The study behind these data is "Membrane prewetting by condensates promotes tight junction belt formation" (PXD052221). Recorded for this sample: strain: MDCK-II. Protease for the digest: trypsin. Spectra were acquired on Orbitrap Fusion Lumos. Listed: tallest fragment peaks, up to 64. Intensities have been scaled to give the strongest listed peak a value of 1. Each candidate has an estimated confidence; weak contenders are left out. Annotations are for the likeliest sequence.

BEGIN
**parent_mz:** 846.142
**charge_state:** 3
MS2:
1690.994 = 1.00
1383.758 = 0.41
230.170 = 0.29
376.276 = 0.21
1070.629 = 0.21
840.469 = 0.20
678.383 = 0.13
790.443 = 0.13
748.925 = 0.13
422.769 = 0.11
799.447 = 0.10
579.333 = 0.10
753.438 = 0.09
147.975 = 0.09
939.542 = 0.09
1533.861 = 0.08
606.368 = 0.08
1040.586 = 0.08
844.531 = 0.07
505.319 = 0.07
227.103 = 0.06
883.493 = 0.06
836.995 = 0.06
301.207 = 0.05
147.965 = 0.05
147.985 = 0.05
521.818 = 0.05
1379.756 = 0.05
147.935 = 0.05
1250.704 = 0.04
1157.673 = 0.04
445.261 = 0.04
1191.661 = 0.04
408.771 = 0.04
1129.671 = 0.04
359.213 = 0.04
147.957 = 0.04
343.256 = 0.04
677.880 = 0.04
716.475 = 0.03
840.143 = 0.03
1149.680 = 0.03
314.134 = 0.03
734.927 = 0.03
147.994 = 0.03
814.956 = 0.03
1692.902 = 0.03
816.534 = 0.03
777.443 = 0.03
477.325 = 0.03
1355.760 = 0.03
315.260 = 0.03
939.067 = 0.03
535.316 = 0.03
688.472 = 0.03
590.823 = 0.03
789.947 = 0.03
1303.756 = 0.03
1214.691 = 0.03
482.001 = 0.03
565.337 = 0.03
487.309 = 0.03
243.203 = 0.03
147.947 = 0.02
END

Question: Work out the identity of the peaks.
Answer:
- y_1 +K(+229.16), 376.276
- y_2 +E, 505.319
- y_3 +T, 606.368
- y_4 +F, 753.438
- y_5 +S, 840.469
- y_6 +V, 939.542
- y_7 +T, 1040.586
- y_10 +PEI, 1379.756
- y_13 +PES, 1692.902
- b_1 +(+229.16)-E, 359.213
- b_2 +K(+229.16), 716.475
- b_3 +Q, 844.531
- b_3^2+, 422.769
- b_5 +PE, 1070.629
- b_6^2+ +S, 579.333
- b_8 +PE, 1383.758
- b_9^2+ +I, 748.925
- b_10^2+ +T, 799.447
- y_2-H2O, 487.309
- b_10-H2O^2+, 790.443
- b_12-H2O^2+, 883.493
- a_2, 688.472
- a_3, 816.534
- a_8, 1355.760
- precursor-H2O^3+, 840.143
- internal PE, 227.103
- internal PES, 314.134
- tag ion, 230.170

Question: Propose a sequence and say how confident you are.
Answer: (+229.16)-EK(+229.16)QPESPEITVSFTEK(+229.16) (0.99)

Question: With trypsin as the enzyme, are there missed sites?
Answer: Count: 1. Location: after K2.